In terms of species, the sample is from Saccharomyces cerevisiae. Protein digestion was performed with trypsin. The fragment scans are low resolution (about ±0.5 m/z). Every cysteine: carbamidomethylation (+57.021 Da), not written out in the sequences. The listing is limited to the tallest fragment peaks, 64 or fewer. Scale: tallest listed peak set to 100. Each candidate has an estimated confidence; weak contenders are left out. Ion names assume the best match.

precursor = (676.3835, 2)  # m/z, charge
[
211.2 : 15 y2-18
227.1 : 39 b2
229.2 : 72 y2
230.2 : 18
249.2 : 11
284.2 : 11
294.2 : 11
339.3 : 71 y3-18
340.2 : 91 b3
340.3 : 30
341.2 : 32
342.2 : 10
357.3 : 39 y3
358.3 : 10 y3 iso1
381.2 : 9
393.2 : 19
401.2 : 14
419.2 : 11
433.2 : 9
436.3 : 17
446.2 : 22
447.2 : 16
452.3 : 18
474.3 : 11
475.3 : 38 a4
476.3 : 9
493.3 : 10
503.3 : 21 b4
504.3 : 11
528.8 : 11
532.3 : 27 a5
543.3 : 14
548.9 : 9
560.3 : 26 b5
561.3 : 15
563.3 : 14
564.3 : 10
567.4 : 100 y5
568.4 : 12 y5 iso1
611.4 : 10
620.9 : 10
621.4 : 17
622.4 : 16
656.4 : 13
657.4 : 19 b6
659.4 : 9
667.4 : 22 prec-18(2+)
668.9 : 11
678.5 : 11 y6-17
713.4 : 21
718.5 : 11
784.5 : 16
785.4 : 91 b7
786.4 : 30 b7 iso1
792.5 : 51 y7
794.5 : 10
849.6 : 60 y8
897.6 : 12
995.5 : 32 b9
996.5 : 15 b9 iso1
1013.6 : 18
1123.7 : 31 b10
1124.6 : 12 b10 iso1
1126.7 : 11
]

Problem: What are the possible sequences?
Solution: PEIYGPQPLKPL
Match probability: 0.99